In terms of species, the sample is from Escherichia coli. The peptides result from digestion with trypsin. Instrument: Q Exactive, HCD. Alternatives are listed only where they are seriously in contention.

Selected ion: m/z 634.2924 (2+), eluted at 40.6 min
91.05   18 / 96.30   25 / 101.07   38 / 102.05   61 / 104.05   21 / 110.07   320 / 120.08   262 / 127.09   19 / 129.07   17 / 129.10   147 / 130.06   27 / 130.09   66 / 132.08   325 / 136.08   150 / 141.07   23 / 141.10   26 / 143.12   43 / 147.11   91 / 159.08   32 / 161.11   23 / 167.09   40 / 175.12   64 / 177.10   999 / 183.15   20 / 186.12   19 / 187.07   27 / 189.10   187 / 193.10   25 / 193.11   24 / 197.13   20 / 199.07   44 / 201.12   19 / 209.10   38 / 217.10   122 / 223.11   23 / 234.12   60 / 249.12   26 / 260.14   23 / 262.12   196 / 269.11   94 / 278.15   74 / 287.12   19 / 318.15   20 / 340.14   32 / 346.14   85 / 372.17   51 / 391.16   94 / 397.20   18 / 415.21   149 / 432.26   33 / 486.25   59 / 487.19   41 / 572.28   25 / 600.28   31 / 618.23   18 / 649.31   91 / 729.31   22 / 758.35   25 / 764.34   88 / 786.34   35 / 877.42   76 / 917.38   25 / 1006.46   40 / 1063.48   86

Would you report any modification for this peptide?
Yes, the peptide is modified: carbamidomethylation on the N-terminus.

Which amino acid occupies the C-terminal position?
It is lysine (K).

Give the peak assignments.
y1 +K = 147.11, y2 +M = 278.15, y3 +H = 415.21, y4 +A = 486.25, y5 +Y = 649.31, y6 +D = 764.34, y7 +L = 877.42, y8 +E = 1006.46, y9 +G = 1063.48, b2 +(+57.02)-FG = 262.12, b3 +E = 391.16, y1-H2O = 129.10, y1-NH3 = 130.09, y3-H2O = 397.20, a1 = 177.10, a2 = 234.12, int. GE-CO = 159.08, int. GE = 187.07, int. AH = 209.10, int. HM = 269.11, int. AHM = 340.14, int. YAH = 372.17, int. DYAH = 487.19, imm(E) = 102.05, imm(M) = 104.05, imm(H) = 110.07, imm(F) = 120.08, imm(Y) = 136.08

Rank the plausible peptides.
(+57.02)-FGELDYAHMK
Chance of being right: 85%

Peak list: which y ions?
y1, y2, y3, y4, y5, y6, y7, y8 and y9.